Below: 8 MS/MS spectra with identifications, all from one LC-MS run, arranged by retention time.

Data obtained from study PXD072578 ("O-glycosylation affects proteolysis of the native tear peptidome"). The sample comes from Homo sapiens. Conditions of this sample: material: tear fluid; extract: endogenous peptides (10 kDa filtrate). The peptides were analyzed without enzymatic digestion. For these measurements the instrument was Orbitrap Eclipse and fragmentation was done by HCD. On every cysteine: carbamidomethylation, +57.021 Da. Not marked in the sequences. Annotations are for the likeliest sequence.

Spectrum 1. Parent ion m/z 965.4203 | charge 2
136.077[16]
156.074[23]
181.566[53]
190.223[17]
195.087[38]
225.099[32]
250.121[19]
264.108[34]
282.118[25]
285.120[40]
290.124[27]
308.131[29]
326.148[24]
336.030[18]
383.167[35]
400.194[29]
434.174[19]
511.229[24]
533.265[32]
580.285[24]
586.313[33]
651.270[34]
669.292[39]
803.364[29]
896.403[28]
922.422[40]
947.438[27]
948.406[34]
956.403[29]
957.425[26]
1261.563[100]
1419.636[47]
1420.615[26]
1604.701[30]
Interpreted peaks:
434.17,y3 +HYD
1261.56,y12
1419.64,y14 +SA
1604.70,y16 +GQ
326.15,b3 +STH
383.17,b4 +G
511.23,b5 +Q
669.29,b7 +SA
308.13,b3-H2O
956.40,p-H2O++
136.08,imm Y
Call: STHGQSAPSTGGRQGSHYD
Confidence in the match: probable, 90%
PTMs: none
Mass error: -5.2 ppm
Measured neutral mass: 1928.826 Da

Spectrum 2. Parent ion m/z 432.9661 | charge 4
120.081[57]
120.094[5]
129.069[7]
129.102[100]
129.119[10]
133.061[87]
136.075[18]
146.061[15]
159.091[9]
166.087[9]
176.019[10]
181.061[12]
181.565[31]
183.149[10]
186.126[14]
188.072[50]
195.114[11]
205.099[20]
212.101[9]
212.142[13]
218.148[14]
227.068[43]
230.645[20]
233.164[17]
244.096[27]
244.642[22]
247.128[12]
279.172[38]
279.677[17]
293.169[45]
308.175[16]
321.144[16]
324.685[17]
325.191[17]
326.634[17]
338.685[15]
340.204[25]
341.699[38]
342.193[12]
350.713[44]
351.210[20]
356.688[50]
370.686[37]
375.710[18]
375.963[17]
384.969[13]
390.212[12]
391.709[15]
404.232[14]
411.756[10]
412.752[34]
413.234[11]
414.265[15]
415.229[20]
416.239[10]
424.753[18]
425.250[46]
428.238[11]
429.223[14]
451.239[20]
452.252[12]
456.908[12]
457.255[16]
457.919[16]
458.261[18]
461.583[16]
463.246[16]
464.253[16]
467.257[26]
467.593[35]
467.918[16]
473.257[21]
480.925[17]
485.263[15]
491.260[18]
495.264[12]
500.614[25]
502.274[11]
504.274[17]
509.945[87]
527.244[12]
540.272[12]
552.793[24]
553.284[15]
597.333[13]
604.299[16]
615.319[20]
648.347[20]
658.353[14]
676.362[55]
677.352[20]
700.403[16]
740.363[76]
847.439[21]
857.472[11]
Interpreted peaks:
133.06,y1 +N
495.26,y9++
186.13,b2 +GK
527.24,b5 +GM[+15.9949]H
321.14,b7++ +GG
740.36,b8 +V
370.69,b8++
540.27,b12++
604.30,b13++ +Q
244.10,y2-H2O
463.25,b5-CH4SO
676.36,b8-CH4SO
120.08,imm F
Call: GKGM[+15.9949]HGGVPGGKQFIEN
Confidence in the match: probable, 90%
PTMs: oxidation on M4
Mass error: -3.5 ppm
Measured neutral mass: 1727.835 Da

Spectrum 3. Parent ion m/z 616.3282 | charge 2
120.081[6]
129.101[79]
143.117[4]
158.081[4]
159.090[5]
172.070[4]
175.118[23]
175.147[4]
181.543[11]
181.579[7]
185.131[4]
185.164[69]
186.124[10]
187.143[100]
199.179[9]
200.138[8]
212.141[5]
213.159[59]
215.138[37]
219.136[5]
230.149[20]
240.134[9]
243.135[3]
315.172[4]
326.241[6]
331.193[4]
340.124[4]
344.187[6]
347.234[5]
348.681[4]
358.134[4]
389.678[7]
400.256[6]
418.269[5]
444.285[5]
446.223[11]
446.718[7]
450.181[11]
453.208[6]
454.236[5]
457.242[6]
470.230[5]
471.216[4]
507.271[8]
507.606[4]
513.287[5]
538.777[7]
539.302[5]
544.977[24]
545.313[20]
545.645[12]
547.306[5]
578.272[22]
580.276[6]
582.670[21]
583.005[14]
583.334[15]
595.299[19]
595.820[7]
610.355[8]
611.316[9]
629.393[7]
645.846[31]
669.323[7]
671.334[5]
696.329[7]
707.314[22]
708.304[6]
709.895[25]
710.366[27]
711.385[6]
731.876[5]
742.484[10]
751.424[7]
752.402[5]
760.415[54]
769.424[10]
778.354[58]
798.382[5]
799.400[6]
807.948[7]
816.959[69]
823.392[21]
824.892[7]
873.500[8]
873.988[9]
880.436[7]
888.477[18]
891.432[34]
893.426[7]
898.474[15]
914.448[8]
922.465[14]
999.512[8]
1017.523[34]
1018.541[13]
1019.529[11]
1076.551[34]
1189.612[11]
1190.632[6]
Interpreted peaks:
219.14,y2 +VT
347.23,y3 +K
418.27,y4 +A
547.31,y5 +E
888.48,y9
1017.52,y10 +E
215.14,b2 +TL
344.19,b3 +E
507.27,b10++
400.26,y4-H2O
999.51,y10-H2O
187.14,a2
Call: TLEGGNLEAKVT
Confidence in the match: secure, 99%
PTMs: none
Mass error: -3.0 ppm
Measured neutral mass: 1230.642 Da
Apparently also in the isolation window: VLITKTLGKIAEKCDR/3 at m/z 615.69, with b2 213.16, y3 450.18, y4 578.27, y5 707.31, y6 778.35

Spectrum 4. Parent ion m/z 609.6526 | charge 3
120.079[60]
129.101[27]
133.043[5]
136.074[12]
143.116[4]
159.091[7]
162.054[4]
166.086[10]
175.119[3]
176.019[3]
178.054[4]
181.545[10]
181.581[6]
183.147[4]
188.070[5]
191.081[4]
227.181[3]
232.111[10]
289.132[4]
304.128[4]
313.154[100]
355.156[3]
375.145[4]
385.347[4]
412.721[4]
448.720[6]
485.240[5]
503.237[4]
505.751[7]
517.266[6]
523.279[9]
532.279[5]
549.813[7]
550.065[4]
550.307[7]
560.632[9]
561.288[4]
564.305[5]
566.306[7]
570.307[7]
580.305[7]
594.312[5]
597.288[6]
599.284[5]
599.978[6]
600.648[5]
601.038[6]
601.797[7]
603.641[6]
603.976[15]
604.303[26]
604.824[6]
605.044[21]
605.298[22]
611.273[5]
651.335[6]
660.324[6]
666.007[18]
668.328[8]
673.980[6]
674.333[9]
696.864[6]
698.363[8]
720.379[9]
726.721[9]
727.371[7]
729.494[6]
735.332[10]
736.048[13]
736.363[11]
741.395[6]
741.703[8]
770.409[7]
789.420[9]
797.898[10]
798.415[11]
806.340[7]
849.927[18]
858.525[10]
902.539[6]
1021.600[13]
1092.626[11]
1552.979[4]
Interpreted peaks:
729.49,y6
858.53,y7 +E
1021.60,y8 +Y
1092.63,y9 +A
720.38,y12++ +DTM
849.93,y14++ +CV
289.13,b2 +KC
503.24,b4 +VD
806.34,b7 +TMA
797.90,b13++
603.64,p-H2O+++
603.98,p-NH3+++
133.04,imm C(cam)
136.07,imm Y
Call: KCVDTMAYEKRVLIT
Confidence in the match: secure, 99%
PTMs: only the fixed ones
Mass error: -3.9 ppm
Measured neutral mass: 1825.936 Da

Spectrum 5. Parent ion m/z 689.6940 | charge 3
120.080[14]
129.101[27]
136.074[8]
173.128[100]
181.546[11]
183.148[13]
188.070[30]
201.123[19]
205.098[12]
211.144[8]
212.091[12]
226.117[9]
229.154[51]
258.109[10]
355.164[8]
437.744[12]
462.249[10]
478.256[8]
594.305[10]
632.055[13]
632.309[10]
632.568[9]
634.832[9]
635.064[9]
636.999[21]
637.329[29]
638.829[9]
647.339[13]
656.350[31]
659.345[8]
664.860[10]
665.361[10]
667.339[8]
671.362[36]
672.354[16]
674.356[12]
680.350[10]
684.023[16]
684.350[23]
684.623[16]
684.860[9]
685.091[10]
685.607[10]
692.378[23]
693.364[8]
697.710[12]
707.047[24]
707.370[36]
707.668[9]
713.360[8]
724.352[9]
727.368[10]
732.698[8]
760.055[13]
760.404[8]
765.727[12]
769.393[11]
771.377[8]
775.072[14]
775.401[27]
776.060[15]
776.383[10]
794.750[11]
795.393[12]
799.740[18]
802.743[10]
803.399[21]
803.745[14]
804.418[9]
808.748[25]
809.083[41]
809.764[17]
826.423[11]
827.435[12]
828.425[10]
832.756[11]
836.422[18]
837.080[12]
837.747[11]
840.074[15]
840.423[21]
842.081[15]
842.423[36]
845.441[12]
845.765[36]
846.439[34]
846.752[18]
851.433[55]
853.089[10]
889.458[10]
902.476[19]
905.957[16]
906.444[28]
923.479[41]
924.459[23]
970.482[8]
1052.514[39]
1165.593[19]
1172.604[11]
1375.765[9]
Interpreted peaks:
923.48,y7
462.25,y7++
1052.51,y8 +E
1165.59,y9 +L
1375.77,y11 +PL
905.96,y15++
129.10,b2++ +KK
902.48,b8
906.44,y7-NH3
771.38,b7-H2O
684.02,p-NH3+++
120.08,imm F
Call: KKCSTSPLLEACEFLRK
Confidence in the match: probable, 90%
PTMs: only the fixed ones
Mass error: -2.5 ppm
Measured neutral mass: 2066.060 Da

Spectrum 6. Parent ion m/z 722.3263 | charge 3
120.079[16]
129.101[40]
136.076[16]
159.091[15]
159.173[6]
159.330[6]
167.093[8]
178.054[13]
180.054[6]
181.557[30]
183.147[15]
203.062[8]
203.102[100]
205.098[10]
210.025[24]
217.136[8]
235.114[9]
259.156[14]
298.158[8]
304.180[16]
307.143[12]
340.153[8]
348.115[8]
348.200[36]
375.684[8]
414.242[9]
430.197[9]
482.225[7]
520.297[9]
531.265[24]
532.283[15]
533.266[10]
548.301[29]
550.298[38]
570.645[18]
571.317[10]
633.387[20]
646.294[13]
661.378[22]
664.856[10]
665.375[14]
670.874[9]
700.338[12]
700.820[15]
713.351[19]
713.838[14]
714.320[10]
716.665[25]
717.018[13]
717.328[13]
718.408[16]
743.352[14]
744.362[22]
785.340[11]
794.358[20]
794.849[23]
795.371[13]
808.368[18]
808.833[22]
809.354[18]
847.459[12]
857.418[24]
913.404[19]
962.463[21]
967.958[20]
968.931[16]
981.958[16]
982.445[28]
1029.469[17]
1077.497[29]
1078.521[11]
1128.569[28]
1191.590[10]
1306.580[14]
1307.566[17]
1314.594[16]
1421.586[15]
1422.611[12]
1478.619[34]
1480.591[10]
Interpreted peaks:
203.10,y2 +PS
550.30,y5 +PLH
809.35,y15++
304.18,b2 +RF
548.30,b4 +PF
661.38,b5 +I
718.41,b6 +G
847.46,b7 +E
962.46,b8 +D
1077.50,b9 +D
1306.58,b11 +ND
1421.59,b12 +D
1478.62,b13 +G
913.40,b16++ +HPL
981.96,b17++ +H
532.28,y5-H2O
531.27,b4-NH3
633.39,a5
716.67,p-NH3+++
120.08,imm F
Call: RFPFIGEDDNDDGHPLHPS
Confidence in the match: secure, 99%
PTMs: none
Mass error: -1.8 ppm
Measured neutral mass: 2163.957 Da

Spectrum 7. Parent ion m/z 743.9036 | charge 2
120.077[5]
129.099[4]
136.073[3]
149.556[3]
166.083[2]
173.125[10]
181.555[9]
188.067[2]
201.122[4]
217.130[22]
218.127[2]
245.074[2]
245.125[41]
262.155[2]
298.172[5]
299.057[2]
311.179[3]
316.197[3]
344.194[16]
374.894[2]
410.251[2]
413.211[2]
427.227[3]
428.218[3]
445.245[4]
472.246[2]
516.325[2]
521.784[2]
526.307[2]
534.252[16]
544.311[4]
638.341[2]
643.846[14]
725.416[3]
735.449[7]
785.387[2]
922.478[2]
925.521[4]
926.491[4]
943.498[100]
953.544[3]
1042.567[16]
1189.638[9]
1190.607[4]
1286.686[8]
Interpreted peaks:
166.08,y1 +F
534.25,y5
943.50,y9
472.25,y9++
1042.57,y10 +V
521.78,y10++
1189.64,y11 +F
1286.69,y12 +P
643.85,y12++
201.12,b2 +SL
298.17,b3 +P
445.25,b4 +F
544.31,b5 +V
953.54,b9
427.23,b4-H2O
526.31,b5-H2O
173.13,a2
245.13,internal-PF
311.18,internal-PGR
344.19,internal-PFV
410.25,internal-VPGR
Call: SLPFVPGRVPPSSF
Confidence in the match: probable, 90%
PTMs: none
Mass error: -3.6 ppm
Measured neutral mass: 1485.793 Da

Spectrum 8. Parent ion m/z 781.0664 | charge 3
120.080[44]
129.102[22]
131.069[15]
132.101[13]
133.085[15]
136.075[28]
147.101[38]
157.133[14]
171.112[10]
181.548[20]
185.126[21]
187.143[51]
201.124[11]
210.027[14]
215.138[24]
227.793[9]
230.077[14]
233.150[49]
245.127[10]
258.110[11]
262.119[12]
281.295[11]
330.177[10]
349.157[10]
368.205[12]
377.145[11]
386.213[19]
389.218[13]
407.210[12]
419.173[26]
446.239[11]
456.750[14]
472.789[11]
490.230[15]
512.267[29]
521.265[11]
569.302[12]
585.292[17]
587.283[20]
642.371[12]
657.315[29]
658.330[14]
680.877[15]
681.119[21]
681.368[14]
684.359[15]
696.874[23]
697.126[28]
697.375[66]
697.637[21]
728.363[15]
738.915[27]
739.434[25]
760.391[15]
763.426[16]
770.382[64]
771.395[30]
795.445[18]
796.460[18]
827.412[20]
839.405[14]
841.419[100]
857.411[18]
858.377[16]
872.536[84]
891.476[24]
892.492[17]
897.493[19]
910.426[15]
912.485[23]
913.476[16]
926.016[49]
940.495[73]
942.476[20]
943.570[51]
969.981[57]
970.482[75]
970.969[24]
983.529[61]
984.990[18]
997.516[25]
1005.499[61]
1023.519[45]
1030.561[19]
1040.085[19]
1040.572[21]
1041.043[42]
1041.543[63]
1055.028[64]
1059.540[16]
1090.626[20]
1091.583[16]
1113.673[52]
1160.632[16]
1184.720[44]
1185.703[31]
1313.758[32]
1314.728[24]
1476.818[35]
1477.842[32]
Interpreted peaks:
132.10,y1 +L
233.15,y2 +T
1059.54,y10
569.30,b5
697.38,b6 +Q
857.41,b7 +C
970.48,b8 +I
585.29,b10++ +QA
969.98,b17++
1005.50,b18++ +A
1055.03,b19++ +V
215.14,y2-H2O
1041.54,y10-H2O
521.27,y10-H2O++
258.11,internal-ADA
Call: RDSPIQCIQAIAENRADAVTL
Confidence in the match: secure, 98%
PTMs: only the fixed ones
Mass error: -3.5 ppm
Measured neutral mass: 2340.177 Da